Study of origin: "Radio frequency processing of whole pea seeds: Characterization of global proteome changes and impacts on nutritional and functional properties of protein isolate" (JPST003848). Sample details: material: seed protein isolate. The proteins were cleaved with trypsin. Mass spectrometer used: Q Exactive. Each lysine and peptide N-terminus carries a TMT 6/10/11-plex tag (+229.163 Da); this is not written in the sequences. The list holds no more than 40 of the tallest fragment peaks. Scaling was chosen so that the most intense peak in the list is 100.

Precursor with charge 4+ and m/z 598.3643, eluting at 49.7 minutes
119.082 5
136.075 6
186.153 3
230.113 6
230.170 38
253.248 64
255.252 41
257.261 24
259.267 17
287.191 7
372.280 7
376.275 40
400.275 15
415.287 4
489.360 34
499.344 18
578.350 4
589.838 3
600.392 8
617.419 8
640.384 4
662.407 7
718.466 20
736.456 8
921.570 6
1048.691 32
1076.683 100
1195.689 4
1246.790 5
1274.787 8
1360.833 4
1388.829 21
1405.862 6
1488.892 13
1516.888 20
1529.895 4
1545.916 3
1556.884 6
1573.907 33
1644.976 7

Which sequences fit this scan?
{"GIVYGKPTNQGVTQLK": "99%"}

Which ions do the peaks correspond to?
1076.683 is b(6) | 376.275 is y(1) | 230.170 is tag ion | 489.360 is y(2) | 1573.907 is b(11) | 1048.691 is a(6) | 1388.829 is b(9) | 1516.888 is b(10) | 718.466 is y(4) | 499.344 is b(3) | 400.275 is b(2) | 1488.892 is a(10) | 1274.787 is b(8) | 600.392 is y(3)-17 | 617.419 is y(3) | 372.280 is a(2) | 662.407 is b(4) | 287.191 is b(1) | 136.075 is imm Y | 230.113 is int TQ | 1556.884 is b(11)-17 | 1246.790 is a(8) | 578.350 is int YGK | 415.287 is int GK | 1360.833 is a(9) | 1545.916 is a(11)

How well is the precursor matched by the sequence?
m/z (calc) = 598.3648; error = -0.9 ppm.

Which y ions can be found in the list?
y1, y2, y3 and y4.

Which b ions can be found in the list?
b1, b2, b3, b4, b6, b8, b9, b10 and b11.

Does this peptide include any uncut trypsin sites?
None present.